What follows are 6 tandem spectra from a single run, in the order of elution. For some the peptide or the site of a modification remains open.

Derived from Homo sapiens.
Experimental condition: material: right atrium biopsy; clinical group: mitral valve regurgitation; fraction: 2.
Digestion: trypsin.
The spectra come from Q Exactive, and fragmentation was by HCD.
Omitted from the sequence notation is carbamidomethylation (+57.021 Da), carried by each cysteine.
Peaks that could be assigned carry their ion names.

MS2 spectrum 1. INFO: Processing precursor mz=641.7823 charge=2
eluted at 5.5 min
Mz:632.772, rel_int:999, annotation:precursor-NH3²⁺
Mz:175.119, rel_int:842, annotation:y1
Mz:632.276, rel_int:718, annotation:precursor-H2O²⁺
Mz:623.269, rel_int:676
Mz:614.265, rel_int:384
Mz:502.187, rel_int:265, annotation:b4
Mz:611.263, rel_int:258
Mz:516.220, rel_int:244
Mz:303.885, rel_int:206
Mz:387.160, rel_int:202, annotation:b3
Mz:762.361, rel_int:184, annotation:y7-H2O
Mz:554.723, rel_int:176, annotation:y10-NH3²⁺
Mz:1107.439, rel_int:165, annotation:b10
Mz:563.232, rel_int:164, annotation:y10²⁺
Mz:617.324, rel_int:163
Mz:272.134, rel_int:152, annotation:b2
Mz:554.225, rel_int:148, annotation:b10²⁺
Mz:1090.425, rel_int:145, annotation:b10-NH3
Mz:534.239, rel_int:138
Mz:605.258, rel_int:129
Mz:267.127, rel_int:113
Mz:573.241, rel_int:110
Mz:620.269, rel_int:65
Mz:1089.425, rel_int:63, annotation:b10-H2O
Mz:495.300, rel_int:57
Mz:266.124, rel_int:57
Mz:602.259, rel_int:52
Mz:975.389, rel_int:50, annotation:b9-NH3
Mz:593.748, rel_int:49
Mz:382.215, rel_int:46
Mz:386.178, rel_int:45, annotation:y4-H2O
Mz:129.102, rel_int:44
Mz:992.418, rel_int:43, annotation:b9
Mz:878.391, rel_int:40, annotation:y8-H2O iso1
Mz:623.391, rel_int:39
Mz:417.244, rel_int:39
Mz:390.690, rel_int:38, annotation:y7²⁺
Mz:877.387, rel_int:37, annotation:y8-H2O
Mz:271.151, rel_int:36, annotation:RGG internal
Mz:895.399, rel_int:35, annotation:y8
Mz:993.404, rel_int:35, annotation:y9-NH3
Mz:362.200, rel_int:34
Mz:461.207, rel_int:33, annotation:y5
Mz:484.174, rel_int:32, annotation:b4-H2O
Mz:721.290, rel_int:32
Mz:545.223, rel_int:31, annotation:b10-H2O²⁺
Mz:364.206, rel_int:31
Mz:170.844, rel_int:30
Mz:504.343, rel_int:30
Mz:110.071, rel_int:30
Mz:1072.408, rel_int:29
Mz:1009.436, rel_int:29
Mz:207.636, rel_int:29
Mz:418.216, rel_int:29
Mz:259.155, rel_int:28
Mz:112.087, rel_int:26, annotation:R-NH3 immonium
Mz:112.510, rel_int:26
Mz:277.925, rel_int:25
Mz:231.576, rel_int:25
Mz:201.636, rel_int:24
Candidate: RDDDYRGGGDR as its M+1 isotope (0.99)
Modified residues: none; Source protein: Eukaryotic translation initiation factor 4B (EIF4B, P23588)

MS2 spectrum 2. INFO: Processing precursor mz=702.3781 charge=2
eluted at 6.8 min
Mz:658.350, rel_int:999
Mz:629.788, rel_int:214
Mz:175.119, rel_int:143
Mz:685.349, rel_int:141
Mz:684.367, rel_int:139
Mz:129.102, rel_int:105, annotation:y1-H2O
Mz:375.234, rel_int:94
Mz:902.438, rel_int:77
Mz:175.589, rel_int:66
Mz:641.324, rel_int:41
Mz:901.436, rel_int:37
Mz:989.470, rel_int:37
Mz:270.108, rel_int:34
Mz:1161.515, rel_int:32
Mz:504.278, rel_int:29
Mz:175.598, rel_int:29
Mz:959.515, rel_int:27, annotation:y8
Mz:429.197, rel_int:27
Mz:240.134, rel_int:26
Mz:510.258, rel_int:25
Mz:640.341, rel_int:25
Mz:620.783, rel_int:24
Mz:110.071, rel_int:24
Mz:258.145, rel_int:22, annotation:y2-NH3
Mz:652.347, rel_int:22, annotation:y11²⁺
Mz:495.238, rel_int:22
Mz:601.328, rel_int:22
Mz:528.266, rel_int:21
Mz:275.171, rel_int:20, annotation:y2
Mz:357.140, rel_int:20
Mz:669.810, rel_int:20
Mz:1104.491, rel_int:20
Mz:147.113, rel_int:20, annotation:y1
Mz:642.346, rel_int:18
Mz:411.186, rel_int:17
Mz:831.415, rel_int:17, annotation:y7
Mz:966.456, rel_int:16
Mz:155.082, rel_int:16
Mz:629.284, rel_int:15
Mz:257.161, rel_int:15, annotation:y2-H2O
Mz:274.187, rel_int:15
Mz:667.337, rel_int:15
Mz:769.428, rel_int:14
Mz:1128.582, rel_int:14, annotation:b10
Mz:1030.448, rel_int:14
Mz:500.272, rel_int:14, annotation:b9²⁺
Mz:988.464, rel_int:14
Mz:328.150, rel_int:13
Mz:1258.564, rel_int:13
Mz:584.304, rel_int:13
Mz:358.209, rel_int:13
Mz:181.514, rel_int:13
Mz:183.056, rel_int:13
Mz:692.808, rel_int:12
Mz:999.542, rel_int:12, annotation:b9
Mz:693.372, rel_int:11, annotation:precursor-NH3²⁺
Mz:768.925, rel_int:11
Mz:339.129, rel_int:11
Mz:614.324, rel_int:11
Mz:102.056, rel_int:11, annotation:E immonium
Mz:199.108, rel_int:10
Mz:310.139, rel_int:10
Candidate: VSEKKDQALEQK as its M+1 isotope (0.75)

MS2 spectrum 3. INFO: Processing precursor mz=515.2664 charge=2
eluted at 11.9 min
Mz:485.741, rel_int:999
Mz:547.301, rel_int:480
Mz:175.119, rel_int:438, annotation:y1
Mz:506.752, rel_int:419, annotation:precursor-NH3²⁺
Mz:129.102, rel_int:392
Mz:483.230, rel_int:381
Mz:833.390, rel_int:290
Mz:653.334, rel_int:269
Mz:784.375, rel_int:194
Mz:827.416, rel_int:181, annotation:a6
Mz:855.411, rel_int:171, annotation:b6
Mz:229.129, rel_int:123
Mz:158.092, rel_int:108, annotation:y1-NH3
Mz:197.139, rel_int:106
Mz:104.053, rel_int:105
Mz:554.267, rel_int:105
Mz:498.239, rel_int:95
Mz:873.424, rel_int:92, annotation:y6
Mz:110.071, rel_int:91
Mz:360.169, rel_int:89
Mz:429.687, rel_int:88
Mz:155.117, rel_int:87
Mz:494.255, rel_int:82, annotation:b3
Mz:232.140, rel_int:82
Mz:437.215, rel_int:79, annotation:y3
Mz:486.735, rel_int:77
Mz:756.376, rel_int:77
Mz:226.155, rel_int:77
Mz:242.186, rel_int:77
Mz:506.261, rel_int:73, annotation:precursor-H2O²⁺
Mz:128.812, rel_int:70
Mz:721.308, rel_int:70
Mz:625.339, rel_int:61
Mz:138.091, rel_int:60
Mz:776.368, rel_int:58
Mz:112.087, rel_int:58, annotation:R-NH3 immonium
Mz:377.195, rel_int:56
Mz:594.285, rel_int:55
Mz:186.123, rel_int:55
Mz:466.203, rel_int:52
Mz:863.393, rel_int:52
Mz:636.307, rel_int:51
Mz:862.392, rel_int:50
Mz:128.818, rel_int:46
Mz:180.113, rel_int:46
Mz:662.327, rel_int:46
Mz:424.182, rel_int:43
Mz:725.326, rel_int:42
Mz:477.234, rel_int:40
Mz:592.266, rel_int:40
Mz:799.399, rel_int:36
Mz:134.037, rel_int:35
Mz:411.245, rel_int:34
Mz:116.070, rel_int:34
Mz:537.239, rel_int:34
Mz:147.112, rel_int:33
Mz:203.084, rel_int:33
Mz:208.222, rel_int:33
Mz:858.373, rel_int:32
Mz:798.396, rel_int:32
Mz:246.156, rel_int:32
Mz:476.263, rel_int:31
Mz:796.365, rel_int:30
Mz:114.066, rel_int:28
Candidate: RW[Trp->Kynurenin]FVFDR (0.85)
Modified residues: oxidation to kynurenine on W2

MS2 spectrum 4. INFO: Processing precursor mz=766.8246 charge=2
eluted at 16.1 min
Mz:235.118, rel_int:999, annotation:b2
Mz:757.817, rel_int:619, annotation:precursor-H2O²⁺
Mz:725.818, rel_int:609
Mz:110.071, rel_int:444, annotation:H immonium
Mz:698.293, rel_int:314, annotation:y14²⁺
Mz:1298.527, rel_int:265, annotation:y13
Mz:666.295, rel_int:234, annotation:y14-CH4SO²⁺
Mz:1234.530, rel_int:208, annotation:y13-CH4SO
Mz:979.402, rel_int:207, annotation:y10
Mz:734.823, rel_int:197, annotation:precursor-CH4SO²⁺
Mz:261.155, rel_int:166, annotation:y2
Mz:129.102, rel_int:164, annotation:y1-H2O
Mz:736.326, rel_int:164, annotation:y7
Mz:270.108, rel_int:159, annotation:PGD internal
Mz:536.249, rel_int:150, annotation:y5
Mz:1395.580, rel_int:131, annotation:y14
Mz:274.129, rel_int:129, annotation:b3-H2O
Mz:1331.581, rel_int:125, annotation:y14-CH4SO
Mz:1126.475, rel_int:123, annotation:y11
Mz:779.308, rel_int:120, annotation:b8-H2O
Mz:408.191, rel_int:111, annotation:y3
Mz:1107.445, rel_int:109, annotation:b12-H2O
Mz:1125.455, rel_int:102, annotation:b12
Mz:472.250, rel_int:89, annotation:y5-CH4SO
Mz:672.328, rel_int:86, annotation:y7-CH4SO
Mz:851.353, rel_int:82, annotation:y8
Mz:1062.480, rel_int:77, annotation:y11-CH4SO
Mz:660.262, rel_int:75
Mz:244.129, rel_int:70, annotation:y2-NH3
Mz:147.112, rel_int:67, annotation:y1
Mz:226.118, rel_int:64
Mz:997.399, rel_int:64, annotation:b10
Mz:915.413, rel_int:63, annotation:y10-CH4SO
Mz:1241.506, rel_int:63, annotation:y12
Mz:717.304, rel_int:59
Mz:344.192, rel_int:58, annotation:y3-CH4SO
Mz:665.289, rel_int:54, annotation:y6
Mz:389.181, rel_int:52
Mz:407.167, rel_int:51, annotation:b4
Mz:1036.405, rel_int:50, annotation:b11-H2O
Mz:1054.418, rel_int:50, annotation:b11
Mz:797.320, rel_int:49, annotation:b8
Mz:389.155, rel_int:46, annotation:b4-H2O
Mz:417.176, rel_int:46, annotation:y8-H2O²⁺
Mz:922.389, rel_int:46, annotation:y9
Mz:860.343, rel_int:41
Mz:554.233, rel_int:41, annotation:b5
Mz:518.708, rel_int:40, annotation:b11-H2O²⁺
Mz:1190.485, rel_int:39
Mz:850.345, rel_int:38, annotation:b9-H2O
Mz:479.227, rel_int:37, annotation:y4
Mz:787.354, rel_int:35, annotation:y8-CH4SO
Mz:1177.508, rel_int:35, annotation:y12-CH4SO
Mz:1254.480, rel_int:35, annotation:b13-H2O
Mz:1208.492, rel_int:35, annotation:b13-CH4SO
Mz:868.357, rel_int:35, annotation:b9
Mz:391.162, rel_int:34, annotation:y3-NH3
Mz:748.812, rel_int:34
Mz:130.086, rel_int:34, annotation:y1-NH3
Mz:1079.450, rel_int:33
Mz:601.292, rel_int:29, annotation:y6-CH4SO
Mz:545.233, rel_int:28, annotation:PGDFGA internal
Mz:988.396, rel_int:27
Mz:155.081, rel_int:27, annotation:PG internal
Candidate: HPGDFGADAQ[Deamidated]GAM[Oxidation]NK (0.99)
Modified residues: deamidation on Q10 and oxidation on M13; Source protein: Myoglobin (MB, P02144)

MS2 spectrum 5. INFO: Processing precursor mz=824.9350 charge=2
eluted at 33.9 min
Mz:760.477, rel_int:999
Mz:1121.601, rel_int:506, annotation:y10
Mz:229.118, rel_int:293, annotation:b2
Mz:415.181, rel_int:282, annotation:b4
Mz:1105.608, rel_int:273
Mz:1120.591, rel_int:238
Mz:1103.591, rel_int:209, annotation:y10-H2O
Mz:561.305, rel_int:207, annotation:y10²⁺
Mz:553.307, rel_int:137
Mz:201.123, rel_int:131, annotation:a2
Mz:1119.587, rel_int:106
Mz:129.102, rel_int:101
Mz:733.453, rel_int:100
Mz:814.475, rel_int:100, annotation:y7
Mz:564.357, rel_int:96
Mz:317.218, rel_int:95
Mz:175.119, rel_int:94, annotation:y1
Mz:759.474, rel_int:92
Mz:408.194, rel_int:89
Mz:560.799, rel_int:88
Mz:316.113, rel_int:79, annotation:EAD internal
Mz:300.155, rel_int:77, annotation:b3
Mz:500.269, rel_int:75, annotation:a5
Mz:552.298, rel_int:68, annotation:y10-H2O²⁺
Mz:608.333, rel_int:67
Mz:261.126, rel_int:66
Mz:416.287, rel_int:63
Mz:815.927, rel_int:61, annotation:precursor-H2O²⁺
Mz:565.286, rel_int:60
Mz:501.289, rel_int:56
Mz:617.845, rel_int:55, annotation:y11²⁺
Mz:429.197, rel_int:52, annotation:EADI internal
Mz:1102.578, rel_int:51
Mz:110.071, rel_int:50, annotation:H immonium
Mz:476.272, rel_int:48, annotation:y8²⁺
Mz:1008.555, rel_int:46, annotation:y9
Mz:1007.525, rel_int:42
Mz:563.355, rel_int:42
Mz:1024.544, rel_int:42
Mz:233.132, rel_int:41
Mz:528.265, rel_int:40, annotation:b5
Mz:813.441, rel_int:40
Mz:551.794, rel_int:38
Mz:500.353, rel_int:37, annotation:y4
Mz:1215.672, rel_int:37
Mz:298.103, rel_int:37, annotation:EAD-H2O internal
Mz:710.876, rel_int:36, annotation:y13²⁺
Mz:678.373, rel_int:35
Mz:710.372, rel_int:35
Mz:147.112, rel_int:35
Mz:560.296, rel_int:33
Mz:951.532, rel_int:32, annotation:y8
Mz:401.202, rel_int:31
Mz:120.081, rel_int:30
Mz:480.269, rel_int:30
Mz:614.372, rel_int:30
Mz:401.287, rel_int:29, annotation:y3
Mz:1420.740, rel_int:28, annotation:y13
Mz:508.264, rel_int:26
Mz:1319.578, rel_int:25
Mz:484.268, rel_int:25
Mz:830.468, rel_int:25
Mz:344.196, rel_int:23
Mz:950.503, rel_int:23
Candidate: VEADIP[Oxidation]GHGQEVLIR (0.70)

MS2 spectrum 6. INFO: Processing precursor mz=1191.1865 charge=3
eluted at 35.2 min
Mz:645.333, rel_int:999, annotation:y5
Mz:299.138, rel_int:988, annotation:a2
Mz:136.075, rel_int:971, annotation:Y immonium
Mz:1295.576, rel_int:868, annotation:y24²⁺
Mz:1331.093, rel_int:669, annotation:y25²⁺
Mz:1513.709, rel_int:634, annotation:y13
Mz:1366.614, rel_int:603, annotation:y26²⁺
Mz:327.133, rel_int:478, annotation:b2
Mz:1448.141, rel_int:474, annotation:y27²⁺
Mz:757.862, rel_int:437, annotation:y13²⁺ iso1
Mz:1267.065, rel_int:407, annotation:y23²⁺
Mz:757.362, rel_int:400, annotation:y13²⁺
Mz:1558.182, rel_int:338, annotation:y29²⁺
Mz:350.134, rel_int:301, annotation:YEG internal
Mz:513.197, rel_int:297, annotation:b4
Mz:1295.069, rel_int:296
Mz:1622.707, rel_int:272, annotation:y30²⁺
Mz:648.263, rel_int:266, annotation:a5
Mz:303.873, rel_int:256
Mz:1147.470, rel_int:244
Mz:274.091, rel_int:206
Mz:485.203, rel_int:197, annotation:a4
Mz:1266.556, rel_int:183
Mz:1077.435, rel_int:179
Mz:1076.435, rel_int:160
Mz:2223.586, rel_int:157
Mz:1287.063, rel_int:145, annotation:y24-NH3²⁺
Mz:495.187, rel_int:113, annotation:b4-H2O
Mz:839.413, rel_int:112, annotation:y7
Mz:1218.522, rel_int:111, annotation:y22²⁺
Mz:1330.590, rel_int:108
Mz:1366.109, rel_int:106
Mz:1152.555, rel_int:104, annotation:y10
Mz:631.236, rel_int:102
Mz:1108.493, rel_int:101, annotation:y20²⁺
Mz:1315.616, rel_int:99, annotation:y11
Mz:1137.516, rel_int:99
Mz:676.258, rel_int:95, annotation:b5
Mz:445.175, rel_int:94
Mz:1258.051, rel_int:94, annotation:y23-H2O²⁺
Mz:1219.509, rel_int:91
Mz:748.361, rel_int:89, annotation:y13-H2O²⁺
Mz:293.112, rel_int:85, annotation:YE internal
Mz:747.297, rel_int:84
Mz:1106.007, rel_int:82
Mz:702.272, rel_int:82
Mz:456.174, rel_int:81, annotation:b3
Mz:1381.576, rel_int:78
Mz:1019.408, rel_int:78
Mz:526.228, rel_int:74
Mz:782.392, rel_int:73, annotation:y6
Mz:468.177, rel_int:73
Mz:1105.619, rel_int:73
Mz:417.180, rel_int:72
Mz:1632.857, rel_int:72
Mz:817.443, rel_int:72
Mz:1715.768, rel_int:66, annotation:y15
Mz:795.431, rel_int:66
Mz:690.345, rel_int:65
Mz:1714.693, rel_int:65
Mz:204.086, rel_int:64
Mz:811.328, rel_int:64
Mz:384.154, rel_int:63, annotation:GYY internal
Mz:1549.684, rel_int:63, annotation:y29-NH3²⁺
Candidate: YYEGYYAAGPGYGGRN[Deamidated]DSDPTYGQQGHPNTWK as its M+1 isotope (0.90)
Modified residues: deamidation on N16; Source protein: Lipoma-preferred partner (LPP, Q93052)